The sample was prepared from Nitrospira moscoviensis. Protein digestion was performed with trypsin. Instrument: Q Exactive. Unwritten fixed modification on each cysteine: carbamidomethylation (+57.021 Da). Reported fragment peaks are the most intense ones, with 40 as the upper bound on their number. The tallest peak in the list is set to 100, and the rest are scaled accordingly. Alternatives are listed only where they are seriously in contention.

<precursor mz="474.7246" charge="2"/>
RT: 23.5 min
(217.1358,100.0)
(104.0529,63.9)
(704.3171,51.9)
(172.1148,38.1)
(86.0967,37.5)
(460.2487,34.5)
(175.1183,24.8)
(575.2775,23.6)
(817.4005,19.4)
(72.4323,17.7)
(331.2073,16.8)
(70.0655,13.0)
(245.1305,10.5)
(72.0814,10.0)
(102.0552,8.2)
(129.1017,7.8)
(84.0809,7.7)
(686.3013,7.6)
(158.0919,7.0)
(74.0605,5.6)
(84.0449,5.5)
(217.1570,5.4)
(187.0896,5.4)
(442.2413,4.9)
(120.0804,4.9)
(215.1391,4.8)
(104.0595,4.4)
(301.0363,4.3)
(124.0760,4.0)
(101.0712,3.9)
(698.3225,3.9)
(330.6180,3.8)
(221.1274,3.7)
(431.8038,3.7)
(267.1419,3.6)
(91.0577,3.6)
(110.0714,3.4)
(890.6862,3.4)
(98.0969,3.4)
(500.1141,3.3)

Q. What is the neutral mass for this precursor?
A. 947.435 Da. Working: subtract the proton mass 1.00728 from the m/z, then multiply by 2.

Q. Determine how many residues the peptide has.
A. Length: 8 residues.

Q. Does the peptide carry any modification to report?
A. The answer is no.

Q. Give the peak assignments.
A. {"y1 +R": 175.1183, "y3 +GV": 331.2073, "y4 +E": 460.2487, "y5 +D": 575.2775, "y6 +E": 704.3171, "y7 +L": 817.4005, "b2 +ML": 245.1305, "y1-NH3": 158.0919, "y4-H2O": 442.2413, "y6-H2O": 686.3013, "a2": 217.1358, "V immonium": 72.0814, "E-H2O immonium": 84.0449, "L/I immonium": 86.0967, "E immonium": 102.0552, "M immonium": 104.0529}

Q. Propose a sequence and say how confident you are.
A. MLEDEGVR - near certain

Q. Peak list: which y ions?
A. y1, y3, y4, y5, y6 and y7.

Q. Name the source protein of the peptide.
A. Pyruvate:ferredoxin oxidoreductase alpha subunit (porA, A0A0K2G8Q9), residues 307 to 314.

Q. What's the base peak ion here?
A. The m/z 217.1358 peak is a2, meaning the first 2 residues (ML), charge 1+, minus CO.